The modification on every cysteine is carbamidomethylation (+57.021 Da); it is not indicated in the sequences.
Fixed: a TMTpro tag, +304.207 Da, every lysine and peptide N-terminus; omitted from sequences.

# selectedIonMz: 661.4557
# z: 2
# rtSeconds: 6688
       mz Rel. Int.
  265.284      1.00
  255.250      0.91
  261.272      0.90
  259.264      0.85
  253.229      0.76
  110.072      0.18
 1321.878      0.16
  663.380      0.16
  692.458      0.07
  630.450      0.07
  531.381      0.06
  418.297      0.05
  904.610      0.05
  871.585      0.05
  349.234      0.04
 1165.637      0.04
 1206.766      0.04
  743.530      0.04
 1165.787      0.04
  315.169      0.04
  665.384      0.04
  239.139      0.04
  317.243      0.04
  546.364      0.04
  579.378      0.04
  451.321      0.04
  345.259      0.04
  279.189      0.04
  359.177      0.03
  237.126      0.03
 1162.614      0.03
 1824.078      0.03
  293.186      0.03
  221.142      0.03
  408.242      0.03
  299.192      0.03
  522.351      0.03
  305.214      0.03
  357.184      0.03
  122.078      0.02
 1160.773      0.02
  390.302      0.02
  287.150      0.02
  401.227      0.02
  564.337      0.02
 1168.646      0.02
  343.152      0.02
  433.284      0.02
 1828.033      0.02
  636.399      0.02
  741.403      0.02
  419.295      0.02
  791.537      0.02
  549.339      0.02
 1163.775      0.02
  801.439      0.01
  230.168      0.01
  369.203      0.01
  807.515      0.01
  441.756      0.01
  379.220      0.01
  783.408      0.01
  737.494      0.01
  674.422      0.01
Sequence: LIVLAGK [25%]; else LLVLAGK [25%]; else other [50%]
Identified fragments under the best match: 451.321 [y1]; 579.378 [y3]; 692.458 [y4]; 791.537 [y5]; 904.610 [y6]; 418.297 [b1]; 531.381 [b2]; 630.450 [b3]; 743.530 [b4]; 871.585 [b6]; 390.302 [a1]; 305.214 [cleaved tag]

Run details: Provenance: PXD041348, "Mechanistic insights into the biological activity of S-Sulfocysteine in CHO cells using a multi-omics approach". Organism(s): Cricetulus griseus. Sample conditions: run type: fraction series; strain: CHO-K1 GS; material: cells; extract: tryptic peptides, high pH reversed-phase fraction; fraction: fraction 4. The enzyme used for digestion was trypsin. Tandem mass spectra were obtained on timsTOF Pro.